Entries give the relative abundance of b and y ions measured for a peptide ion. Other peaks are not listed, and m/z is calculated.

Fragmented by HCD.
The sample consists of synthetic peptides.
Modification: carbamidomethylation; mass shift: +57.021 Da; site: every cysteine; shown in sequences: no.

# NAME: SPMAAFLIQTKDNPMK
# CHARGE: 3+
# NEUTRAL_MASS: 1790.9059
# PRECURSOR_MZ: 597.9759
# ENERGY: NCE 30
mass/charge	Relative intensity (%)	Ion
147.113	91.8	y1
185.092	85.5	b2
278.153	6.3	y2
316.133	28.8	b3
375.206	32.6	y3
387.170	27.0	b4
417.213	7.3	y7²⁺
458.207	8.2	b5
489.249	38.9	y4
537.784	32.7	y9²⁺
594.326	30.4	y10²⁺
594.826	21.0	b11²⁺
604.276	22.5	y5
605.275	26.0	b6
652.339	7.2	b12²⁺
667.860	36.6	y11²⁺
703.379	56.8	y12²⁺
732.371	25.0	y6
738.898	100.0	y13²⁺
804.418	67.5	y14²⁺
833.419	65.8	y7
961.477	64.7	y8
1074.561	48.2	y9
1187.645	20.6	y10
1188.645	24.7	b11

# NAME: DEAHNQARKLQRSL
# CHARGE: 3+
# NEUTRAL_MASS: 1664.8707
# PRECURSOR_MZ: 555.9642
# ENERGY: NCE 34
mass/charge	Relative intensity (%)	Ion
110.071	20.8	immonium H
132.102	6.2	y1
219.134	2.1	y2
245.077	42.3	b2
316.114	6.5	b3
375.235	1.5	y3
450.791	2.3	y7²⁺
453.173	5.8	b4
461.710	3.6	b8²⁺
486.309	8.2	y8²⁺
503.294	4.6	y4
525.757	2.3	b9²⁺
567.216	1.7	b5
582.299	1.6	b10²⁺
607.360	100.0	y10²⁺
616.378	4.5	y5
675.889	78.4	y11²⁺
695.274	1.5	b6
711.408	71.5	y12²⁺
744.473	3.9	y6
775.929	1.7	y13²⁺

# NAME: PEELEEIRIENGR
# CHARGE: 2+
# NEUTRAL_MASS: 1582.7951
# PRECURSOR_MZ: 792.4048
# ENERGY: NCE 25
mass/charge	Relative intensity (%)	Ion
175.119	11.9	y1
346.183	37.5	y3
356.145	8.3	b3
493.773	9.6	y8²⁺
588.310	10.2	y5
598.272	8.2	b5
614.836	42.3	y10²⁺
679.357	100.0	y11²⁺
727.314	9.5	b6
857.495	13.2	y7
1238.626	34.0	b10

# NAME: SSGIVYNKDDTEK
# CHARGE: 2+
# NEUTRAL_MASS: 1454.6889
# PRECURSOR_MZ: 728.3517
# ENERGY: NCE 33
mass/charge	Relative intensity (%)	Ion
147.113	24.1	y1
175.071	9.1	b2
232.093	42.5	b3
276.155	7.5	y2
345.177	60.5	b4
377.203	18.8	y3
444.245	17.3	b5
492.230	14.7	y4
506.733	9.7	y8²⁺
556.267	38.1	y9²⁺
607.257	15.8	y5
612.809	9.8	y10²⁺
641.320	26.2	y11²⁺
684.836	14.8	y12²⁺
721.352	2.1	b7
735.352	21.2	y6
849.395	45.2	y7
964.473	3.2	b9
1012.458	100.0	y8
1079.500	7.7	b10
1111.527	79.9	y9
1281.632	6.3	y11
1309.591	4.7	b12

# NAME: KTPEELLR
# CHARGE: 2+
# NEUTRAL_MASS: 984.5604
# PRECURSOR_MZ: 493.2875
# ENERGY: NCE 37
mass/charge	Relative intensity (%)	Ion
175.119	20.0	y1
230.150	6.5	b2
288.203	3.4	y2
378.716	26.9	y6²⁺
401.287	11.3	y3
429.240	0.9	y7²⁺
530.330	25.8	y4
585.288	0.1	b5
659.372	24.8	y5
756.425	100.0	y6
857.473	12.5	y7

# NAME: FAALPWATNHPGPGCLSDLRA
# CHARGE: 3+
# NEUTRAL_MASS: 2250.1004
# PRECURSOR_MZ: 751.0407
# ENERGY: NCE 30
mass/charge	Relative intensity (%)	Ion
219.113	66.1	b2
246.156	1.1	y2
290.150	100.0	b3
359.240	44.5	y3
403.234	5.7	b4
474.267	1.6	y4
494.748	2.7	y9²⁺
523.258	0.6	y10²⁺
561.299	2.5	y5
571.785	13.6	y11²⁺
632.317	0.7	b12²⁺
640.314	2.1	y12²⁺
674.383	1.6	y6
697.336	1.7	y13²⁺
747.860	7.1	y14²⁺
783.378	15.3	y15²⁺
834.414	1.3	y7
876.418	13.0	y16²⁺
889.428	3.3	b17²⁺
891.435	3.1	y8
924.944	87.9	y17²⁺
972.494	0.8	b9
981.486	5.3	y18²⁺
988.488	7.3	y9
1017.005	5.6	y19²⁺
1045.510	6.8	y10
1052.523	1.7	y20²⁺
1142.562	57.6	y11
1279.621	5.6	y12
1393.664	2.8	y13
1494.712	1.3	y14
1565.749	1.5	y15

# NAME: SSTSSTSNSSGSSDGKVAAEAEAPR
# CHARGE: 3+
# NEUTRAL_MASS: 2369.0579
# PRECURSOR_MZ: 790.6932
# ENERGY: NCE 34
mass/charge	Relative intensity (%)	Ion
175.071	34.7	b2
175.119	15.4	y1
272.172	21.3	y2
343.209	30.3	y3
472.251	7.7	y4
543.289	41.9	y5
672.331	29.9	y6
722.855	24.6	y15²⁺
743.368	45.3	y7
766.371	36.6	y16²⁺
809.887	22.1	y17²⁺
814.405	100.0	y8
866.908	48.8	y18²⁺
910.424	36.7	y19²⁺
913.474	57.8	y9
960.948	49.0	y20²⁺
1004.464	62.5	y21²⁺
1047.980	13.1	y22²⁺
1098.590	34.3	y11
1213.617	8.2	y12
1300.649	15.1	y13
1444.703	14.9	y15

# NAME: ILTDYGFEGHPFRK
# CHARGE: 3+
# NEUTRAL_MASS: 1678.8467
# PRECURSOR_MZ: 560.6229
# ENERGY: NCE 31
mass/charge	Relative intensity (%)	Ion
147.113	3.7	y1
227.175	30.0	b2
274.171	0.9	y4²⁺
303.214	1.9	y2
328.223	1.2	b3
371.211	1.8	y6²⁺
435.733	1.3	y7²⁺
450.282	1.6	y3
509.267	4.7	y8²⁺
537.778	20.6	y9²⁺
547.335	56.6	y4
619.309	52.1	y10²⁺
676.823	18.3	y11²⁺
684.394	7.4	y5
727.347	100.0	y12²⁺
741.415	19.9	y6
783.889	20.8	y13²⁺
870.458	14.0	y7
1017.526	5.3	y8
1074.548	10.7	y9
1237.611	3.4	y10

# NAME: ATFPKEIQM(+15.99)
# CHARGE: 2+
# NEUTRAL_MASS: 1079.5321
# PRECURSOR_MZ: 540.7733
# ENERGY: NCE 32
mass/charge	Relative intensity (%)	Ion
166.053	72.4	y1
173.092	24.4	b2
294.112	14.6	y2
320.160	0.9	b3
381.197	32.1	y6²⁺
407.196	6.0	y3
417.213	0.7	b4
454.731	16.1	y7²⁺
536.238	2.8	y4
545.308	1.2	b5
664.333	12.4	y5
674.351	8.4	b6
761.386	100.0	y6
787.435	10.1	b7
908.455	17.4	y7
915.493	5.7	b8
1009.502	0.8	y8